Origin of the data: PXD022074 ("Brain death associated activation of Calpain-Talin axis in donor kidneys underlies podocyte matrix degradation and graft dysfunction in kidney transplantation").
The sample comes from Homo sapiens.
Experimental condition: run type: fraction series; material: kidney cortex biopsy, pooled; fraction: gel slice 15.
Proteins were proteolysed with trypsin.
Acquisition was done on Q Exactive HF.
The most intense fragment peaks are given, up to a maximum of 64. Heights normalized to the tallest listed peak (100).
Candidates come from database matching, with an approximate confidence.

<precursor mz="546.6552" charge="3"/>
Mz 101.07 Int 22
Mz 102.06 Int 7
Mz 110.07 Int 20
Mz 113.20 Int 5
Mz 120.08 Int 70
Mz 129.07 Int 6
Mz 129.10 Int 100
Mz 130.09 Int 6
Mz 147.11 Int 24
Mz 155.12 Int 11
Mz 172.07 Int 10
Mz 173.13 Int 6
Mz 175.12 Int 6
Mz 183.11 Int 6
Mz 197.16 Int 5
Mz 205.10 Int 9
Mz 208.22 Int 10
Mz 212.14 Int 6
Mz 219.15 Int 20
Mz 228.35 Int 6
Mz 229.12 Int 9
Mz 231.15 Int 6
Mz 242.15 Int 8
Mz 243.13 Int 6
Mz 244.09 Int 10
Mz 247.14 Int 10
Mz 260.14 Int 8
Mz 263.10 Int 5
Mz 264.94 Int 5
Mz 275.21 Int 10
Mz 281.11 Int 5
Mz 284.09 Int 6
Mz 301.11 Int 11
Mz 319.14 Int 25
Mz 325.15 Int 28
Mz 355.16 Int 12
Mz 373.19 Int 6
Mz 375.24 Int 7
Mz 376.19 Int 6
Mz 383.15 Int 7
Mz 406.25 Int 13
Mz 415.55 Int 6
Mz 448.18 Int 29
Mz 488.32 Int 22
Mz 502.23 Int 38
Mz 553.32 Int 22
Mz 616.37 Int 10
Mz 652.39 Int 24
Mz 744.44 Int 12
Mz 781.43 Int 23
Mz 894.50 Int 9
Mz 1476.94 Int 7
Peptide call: KVFLQQLEVFMKK
Reliability: confident
Other contenders: nothing close
Formula: C78H128N18O18S
Share of listed intensity explained: 51%
Cleavages seen: 10 of 12
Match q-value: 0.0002
Protein match: Betaine--homocysteine S-methyltransferase 1 (BHMT, Q93088)
Position in protein: 139-151
Marked peaks: 147.11 y1 | 275.21 y2 | 406.25 y3 | 553.32 y4 | 652.39 y5 | 781.43 y6 | 894.50 y7 | 375.24 b3 | 488.32 b4 | 616.37 b5 | 744.44 b6 | 129.10 y1-H2O | 130.09 y1-NH3 | 376.19 internal EVF | 101.07 Imm-Q | 102.06 Imm-E | 120.08 Imm-F